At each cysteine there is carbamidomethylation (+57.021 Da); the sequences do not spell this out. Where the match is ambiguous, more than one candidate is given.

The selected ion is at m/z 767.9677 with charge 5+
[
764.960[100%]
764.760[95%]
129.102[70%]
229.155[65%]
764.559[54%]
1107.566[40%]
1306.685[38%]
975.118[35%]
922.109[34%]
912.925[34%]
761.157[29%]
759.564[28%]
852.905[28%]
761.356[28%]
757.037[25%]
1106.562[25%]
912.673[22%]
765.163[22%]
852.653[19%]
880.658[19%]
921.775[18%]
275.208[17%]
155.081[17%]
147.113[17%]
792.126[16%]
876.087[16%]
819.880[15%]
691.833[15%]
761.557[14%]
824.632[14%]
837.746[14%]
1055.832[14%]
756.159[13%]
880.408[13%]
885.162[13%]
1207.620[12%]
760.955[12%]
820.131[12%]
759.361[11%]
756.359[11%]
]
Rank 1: [Carbamyl]-KQELEEICHDLEARVEEEEERCQHLQAEKK (prob. 0.90)
Calculated monoisotopic mass: 3834.7901 Da
Matched intensity: 50%
Species: Homo sapiens
Precursor neutral mass: 3834.802 Da
Marked peaks:
  147.113 y1
  275.208 y2
  757.037 y18 3+
  837.746 y20 3+
  876.087 y21 3+
  921.775 y22 3+
  975.118 y23 3+
  1055.832 y25 3+
  819.880 b13 2+
  129.102 y1-H2O
  764.559 p-NH3 5+
  764.760 p-NH3 5+ isotope
  764.960 p-NH3 5+ 2nd isotope
  765.163 p-NH3 5+ 3rd isotope
  922.109 y22 3+ isotope

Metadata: The specimen is from Homo sapiens. The sample: clinical group: histologically normal; time: adult; material: natural killer cells; extract: basic reversed-phase peptide fractionation; method: basic reversed-phase fractionation, LTQ Orbitrap Elite; fraction: 16. Protein digestion was performed with trypsin. Fragmentation by HCD.